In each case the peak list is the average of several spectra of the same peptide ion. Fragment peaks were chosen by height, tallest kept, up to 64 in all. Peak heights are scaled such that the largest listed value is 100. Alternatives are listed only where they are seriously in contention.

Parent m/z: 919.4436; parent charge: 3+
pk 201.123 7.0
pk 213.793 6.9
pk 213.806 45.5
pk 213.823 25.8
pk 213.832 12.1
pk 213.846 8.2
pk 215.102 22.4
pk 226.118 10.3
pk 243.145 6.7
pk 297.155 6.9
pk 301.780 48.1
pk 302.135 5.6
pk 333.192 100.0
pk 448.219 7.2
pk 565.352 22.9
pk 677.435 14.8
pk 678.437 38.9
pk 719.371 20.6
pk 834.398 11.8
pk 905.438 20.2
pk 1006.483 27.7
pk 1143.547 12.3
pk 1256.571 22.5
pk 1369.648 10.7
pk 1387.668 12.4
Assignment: DVSNGENKPLSDLPFHTAN(deam)GTLDWK
Match confidence: good
Mods: deamidation on N19 | Chemical formula: C121H182N32O42 | Monoisotopic mass: 2755.3089 Da | Explained intensity: 54% | Organism: Escherichia coli
Marked peaks: int LS 201.123; b2 215.102; int NK 243.145; b3 302.135; y2 333.192; y3 448.219; y6 719.371; y7 834.398; y8 905.438; y9 1006.483; y10 1143.547; b12 1256.571; b13 1369.648; y12 1387.668

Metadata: The origin of the sample is Escherichia coli. Fragment ions were generated by HCD.